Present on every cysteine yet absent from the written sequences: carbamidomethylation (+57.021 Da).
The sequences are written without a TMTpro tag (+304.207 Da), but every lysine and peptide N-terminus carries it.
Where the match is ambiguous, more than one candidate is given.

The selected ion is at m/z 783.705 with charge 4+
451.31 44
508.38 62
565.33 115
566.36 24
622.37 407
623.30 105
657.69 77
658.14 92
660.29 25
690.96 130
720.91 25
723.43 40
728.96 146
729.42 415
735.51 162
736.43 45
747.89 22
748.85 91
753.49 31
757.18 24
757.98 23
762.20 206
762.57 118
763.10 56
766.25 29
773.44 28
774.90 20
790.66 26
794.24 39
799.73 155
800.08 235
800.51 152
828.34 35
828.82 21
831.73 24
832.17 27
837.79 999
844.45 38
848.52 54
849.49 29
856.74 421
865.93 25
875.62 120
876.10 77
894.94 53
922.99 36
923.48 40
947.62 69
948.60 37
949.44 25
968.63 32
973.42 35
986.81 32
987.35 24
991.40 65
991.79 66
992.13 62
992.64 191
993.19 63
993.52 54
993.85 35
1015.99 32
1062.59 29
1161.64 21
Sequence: GGPGSIAEQSVNHKVDVLLGGGK
Chance of being right: 0.99
PTMs: only the fixed ones
Taxon: Streptomyces formicae
Observed mass: 3130.791 Da
Residues whose order the peaks leave open: G1-S5, Q9-K14
Fragment matches: y1 = 451.31; y2 = 508.38; y3 = 565.33; y3 M+1 = 566.36; y4 = 622.37; y4 M+1 = 623.30; b14 3+ = 658.14; b5 = 660.29; b15 3+ = 690.96; b16 3+ = 729.42; y5 = 735.51; y5 M+1 = 736.43; b17 3+ = 762.20; b6 = 773.44; b18 3+ = 800.08; b19 3+ = 837.79; b7 = 844.45; y6 = 848.52; y6 M+1 = 849.49; b20 3+ = 856.74; b21 3+ = 875.62; y7 = 947.62; y7 M+1 = 948.60; b8 = 973.42; y8 = 1062.59; y9 = 1161.64

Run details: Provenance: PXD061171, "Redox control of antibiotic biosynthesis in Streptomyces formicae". Sample source (organism): Streptomyces formicae. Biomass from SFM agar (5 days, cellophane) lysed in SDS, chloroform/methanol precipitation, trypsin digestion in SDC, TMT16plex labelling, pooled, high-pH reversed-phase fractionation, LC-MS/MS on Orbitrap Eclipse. Experimental condition: material: whole-cell biomass; medium: SFM agar; time: 5 days growth. The sample was digested using trypsin. Instrument = Orbitrap Eclipse; fragmentation = CID. Fragment masses are of low resolution, good to about 0.5 m/z.